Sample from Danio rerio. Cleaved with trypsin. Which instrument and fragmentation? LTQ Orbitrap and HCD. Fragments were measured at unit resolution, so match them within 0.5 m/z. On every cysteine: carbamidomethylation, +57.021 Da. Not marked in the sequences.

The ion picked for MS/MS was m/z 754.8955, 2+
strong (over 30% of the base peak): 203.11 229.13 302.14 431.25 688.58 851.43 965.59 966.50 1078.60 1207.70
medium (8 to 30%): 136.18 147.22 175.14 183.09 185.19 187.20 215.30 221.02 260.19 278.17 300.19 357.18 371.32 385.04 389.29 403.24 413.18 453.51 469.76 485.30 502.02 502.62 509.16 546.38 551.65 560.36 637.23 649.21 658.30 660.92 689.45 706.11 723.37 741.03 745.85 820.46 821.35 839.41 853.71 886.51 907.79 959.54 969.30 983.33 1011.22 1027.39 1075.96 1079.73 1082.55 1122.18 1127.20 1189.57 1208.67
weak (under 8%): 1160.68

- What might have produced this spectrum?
  SDVEINYSVIEIK (99%)

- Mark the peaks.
  - imm(Y), 136.18
- y1, 147.22
- a2, 175.14
- b2-H2O, 185.19
- b2, 203.11
- y2, 260.19
- b3, 302.14
- y3-H2O, 371.32
- y3, 389.29
- a4, 403.24
- b4-H2O, 413.18
- b4, 431.25
- y4-NH3, 485.30
- b6, 658.30
- y6, 688.58
- y6 iso1, 689.45
- prec-H2O^2+, 745.85
- b7, 821.35
- y7, 851.43
- y8, 965.59
- y8 iso1, 966.50
- y9, 1078.60
- y9 iso1, 1079.73
- y10, 1207.70
- y10 iso1, 1208.67

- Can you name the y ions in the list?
  y1, y2, y3, y6, y7, y8, y9 and y10.